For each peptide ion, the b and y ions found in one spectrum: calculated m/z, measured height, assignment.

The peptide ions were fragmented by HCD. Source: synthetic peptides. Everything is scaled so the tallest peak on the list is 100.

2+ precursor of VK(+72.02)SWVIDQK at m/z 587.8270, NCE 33
147.113 12 y1
275.171 36 y2
300.192 44 b2
387.224 17 b3
390.198 35 y3
503.282 35 y4
538.293 4 y8^2
573.303 11 b4
602.351 24 y5
672.372 3 b5
788.430 21 y6
875.462 100 y7
1075.578 19 y8

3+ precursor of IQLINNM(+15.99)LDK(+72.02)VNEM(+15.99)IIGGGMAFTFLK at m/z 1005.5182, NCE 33
147.113 9 y1
242.150 57 b2
260.197 9 y2
355.234 50 b3
407.265 14 y3
429.233 4 y7^2
468.318 10 b4
508.313 22 y4
582.361 4 b5
636.337 5 b10^2
655.381 12 y5
696.404 4 b6
726.419 13 y6
807.414 12 b13^2
843.439 10 b7
857.459 5 y7
914.480 11 y8
956.523 3 b8
971.502 23 y9
972.502 11 y17^2
1028.523 100 y10
1071.550 13 b9
1141.607 60 y11
1254.692 18 y12
1271.666 9 b10
1370.735 7 b11
1401.727 4 y13
1530.770 2 y14
1613.820 1 b13
1644.812 3 y15

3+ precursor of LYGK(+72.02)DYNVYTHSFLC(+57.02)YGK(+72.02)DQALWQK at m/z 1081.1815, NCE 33
147.113 39 y1
275.171 41 y2
277.155 62 b2
334.176 19 b3
461.251 100 y3
574.335 44 y4
645.372 23 y5
773.430 29 y6
888.457 34 y7
1025.494 22 b8
1088.573 24 y8
1145.595 58 y9
1308.658 38 y10
1581.773 50 y12

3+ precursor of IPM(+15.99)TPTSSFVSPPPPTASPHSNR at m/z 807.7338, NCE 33
175.119 9 y1
358.180 2 b3
376.194 3 y3
435.215 4 y8^2
459.227 5 b4
483.741 22 y9^2
532.268 100 y10^2
580.794 63 y11^2
610.306 8 y5
629.320 86 y12^2
657.328 4 b6
697.338 8 y6
744.360 4 b7
768.375 7 y7
831.392 14 b8
869.422 8 y8
966.475 54 y9
978.460 16 b9
1063.528 96 y10
1077.529 3 b10
1160.581 81 y11
1164.561 7 b11
1257.633 24 y12
1344.666 10 y13

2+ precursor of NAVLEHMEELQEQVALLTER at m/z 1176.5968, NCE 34
175.119 44 y1
186.087 56 b2
285.156 100 b3
304.162 14 y2
398.240 22 b4
405.209 25 y3
518.293 27 y4
527.282 18 b5
631.377 22 y5
664.341 26 b6
702.414 31 y6
795.382 10 b7
801.483 16 y7
913.459 6 y15^2
924.424 9 b8
929.541 23 y8
1053.467 14 b9
1058.584 26 y9
1166.551 8 b10
1186.643 33 y10
1299.727 31 y11
1423.652 6 b12
1428.769 26 y12
1557.812 39 y13
1688.852 23 y14
1825.911 11 y15
1954.954 6 y16

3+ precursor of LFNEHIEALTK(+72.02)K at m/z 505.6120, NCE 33
147.113 100 y1
261.160 27 b2
347.229 67 y2
448.277 45 y3
506.295 92 y8^2
561.361 19 y4
570.817 19 y9^2
627.838 48 y10^2
632.398 46 y5
641.304 35 b5
701.372 67 y11^2
761.440 97 y6
874.524 70 y7
954.468 23 b8
1011.583 31 y8

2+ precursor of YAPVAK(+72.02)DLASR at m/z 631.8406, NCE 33
175.119 4 y1
235.108 8 b2
262.151 4 y2
332.160 3 b3
333.188 5 y3
381.211 1 y6^2
416.730 3 y7^2
431.229 1 b4
446.272 16 y4
466.264 2 y8^2
502.266 1 b5
514.790 67 y9^2
550.309 3 y10^2
561.299 21 y5
761.415 26 y6
832.452 100 y7
931.521 32 y8
1028.573 53 y9
1099.611 3 y10

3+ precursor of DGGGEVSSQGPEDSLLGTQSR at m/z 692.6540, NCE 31
173.056 7 b2
175.119 24 y1
195.608 1 y3^2
230.077 5 b3
246.132 1 y4^2
262.151 11 y2
287.099 8 b4
331.185 8 y6^2
387.727 3 y7^2
390.210 7 y3
416.141 22 b5
491.257 16 y4
515.210 19 b6
548.279 100 y5
601.804 3 y11^2
602.242 9 b7
661.363 78 y6
689.274 1 b8
694.344 7 y13^2
737.860 1 y14^2
774.447 14 y7
817.332 3 b9
861.479 8 y8
874.354 8 b10
971.406 1 b11
976.506 8 y9
1100.449 4 b12
1105.548 2 y10
1202.601 3 y11
1215.476 2 b13
1259.623 3 y12
1302.508 6 b14
1415.592 1 b15

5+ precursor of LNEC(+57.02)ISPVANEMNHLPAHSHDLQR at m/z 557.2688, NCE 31
175.119 15 y1
228.134 100 b2
266.148 1 y4^2
303.178 2 y2
334.677 4 y5^2
354.181 1 y9^3
357.177 18 b3
378.193 5 y6^2
416.262 5 y3
437.562 3 y11^3
446.723 8 y7^2
519.256 3 y13^3
530.768 27 y9^2
562.271 1 y14^3
587.310 10 y10^2
600.285 11 y15^3
623.964 47 y16^3
630.292 14 b5
655.839 2 y11^2
656.987 11 y17^3
668.347 8 y5
689.338 41 y18^3
712.861 8 y12^2
717.324 9 b6
718.348 9 y19^3
751.349 1 b20^3
755.379 13 y6
756.043 1 y20^3
778.381 8 y13^2
814.376 2 b7
827.386 4 b22^3
842.902 4 y14^2
892.438 6 y7
899.924 5 y15^2
913.445 5 b8
935.442 13 y16^2
963.476 1 y8
984.482 1 b9
984.977 3 y17^2
1060.528 22 y9
1173.612 2 y10
1424.714 1 y12

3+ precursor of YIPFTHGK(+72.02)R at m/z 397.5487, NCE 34
175.119 53 y1
277.155 8 b2
285.161 59 y4^2
335.685 25 y5^2
375.235 6 y2
409.219 17 y6^2
432.257 78 y3
457.746 17 y7^2
569.315 82 y4
670.363 100 y5
817.432 56 y6

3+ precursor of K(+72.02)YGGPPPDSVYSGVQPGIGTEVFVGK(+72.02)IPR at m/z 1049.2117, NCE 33
175.119 11 y1
211.108 7 b3^2
272.172 54 y2
336.671 2 b6^2
364.187 5 b2
371.235 2 y6^2
385.256 21 y3
421.208 8 b3
442.711 4 b8^2
478.230 14 b4
486.227 8 b9^2
535.761 3 b10^2
575.282 17 b5
585.372 12 y4
617.293 3 b11^2
642.393 67 y5
672.335 15 b6
689.320 4 b13^2
741.462 36 y6
771.438 45 y14^2
884.415 10 b8
888.530 76 y7
971.447 13 b9
987.599 48 y8
1070.515 30 b10
1116.641 25 y9
1129.552 3 b22^2
1217.689 24 y10
1233.579 10 b11
1274.710 100 y11
1320.611 4 b12
1334.703 2 y25^2
1377.632 11 b13
1387.794 9 y12
1476.701 12 b14
1541.869 94 y14
1604.759 19 b15
1669.927 6 y15
1758.833 7 b17
1871.917 2 b18